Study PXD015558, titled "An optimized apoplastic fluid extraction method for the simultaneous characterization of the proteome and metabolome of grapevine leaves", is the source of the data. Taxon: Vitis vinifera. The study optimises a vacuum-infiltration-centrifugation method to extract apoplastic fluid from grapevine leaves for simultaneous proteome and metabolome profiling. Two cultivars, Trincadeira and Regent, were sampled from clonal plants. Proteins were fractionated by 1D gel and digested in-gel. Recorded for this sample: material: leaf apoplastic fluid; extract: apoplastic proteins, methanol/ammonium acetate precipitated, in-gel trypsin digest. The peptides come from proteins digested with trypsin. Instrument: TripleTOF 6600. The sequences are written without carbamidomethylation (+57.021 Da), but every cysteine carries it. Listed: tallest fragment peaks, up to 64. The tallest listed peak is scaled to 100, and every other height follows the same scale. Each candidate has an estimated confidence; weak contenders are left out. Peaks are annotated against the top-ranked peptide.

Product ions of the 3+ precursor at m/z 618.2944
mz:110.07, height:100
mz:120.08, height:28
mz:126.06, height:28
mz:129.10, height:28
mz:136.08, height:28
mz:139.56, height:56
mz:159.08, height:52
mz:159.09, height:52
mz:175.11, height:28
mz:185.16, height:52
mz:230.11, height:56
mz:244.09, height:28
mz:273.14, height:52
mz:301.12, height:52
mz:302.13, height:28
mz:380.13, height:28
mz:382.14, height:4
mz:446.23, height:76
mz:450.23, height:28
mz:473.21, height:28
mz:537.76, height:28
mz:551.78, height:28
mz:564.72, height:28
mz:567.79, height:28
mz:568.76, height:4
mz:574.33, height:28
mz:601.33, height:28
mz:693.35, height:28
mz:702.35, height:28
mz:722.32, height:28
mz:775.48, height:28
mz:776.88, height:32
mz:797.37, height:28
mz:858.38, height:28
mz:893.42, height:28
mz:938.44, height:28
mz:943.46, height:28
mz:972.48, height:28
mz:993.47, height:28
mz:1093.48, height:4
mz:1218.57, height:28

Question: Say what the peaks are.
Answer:
* 110.07 = imm(H)
* 159.09 = imm(W)
* 273.14 = a2
* 301.12 = b2
* 446.23 = y4
* 473.21 = b4
* 551.78 = y9^2
* 574.33 = y5
* 776.88 = y13^2
* 858.38 = y14^2
* 1093.48 = b9

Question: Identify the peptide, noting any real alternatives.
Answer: HYTAYDLDNWKGVDR (99%)

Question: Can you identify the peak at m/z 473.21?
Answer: At m/z 473.21: b4, corresponding to the first 4 residues (HYTA), charge 1+.